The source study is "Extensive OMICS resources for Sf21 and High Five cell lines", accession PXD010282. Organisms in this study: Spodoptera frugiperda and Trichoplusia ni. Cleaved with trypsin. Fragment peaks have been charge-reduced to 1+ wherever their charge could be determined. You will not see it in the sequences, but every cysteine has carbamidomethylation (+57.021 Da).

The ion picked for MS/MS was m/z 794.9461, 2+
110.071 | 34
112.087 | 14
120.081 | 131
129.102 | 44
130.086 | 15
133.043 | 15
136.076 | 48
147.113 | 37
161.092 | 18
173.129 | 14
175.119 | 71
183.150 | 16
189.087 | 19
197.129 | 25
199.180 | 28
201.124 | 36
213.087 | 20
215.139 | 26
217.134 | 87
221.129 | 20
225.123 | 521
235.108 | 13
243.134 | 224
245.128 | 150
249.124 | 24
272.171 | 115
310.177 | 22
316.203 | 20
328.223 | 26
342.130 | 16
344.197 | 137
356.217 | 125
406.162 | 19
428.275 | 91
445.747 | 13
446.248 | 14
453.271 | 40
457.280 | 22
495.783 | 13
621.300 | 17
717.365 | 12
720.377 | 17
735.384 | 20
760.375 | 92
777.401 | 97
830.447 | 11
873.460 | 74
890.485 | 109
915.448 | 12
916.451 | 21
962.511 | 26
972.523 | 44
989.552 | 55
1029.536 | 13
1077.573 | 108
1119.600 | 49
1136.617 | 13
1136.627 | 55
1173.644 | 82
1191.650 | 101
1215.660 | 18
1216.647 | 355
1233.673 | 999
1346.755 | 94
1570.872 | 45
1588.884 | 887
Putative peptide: (ac)-SLLPFVLGYERPR - confident
Chemical formula: C75H117N19O19; Calculated monoisotopic mass: 1587.8773 Da; Intensity explained: 83%; Backbone bonds with an ion: 10 of 12; Residues whose order the peaks leave open: S1-L2, Y9-E10
Explained peaks: 1233.67 -> y10; 1588.88 -> p; 225.12 -> b2-H2O; 1216.65 -> y10-NH3; 243.13 -> b2; 245.13 -> int. PF; 344.20 -> int. PFV; 120.08 -> imm(F); 356.22 -> b3; 272.17 -> y2; 890.49 -> y7; 777.40 -> y6; 1346.76 -> y11; 760.38 -> y6-NH3; 428.28 -> y3; 217.13 -> int. PF-CO; 873.46 -> y7-NH3; 175.12 -> y1; 989.55 -> y8; 1119.60 -> y9-NH3; 136.08 -> imm(Y); 972.52 -> y8-NH3; 453.27 -> b4; 215.14 -> a2; 328.22 -> a3; 457.28 -> int. LPFV; 1215.66 -> y10-H2O; 720.38 -> y5; 446.25 -> y7^2 13C; 112.09 -> imm(R-NH3); 445.75 -> y7^2; 1136.62 -> y9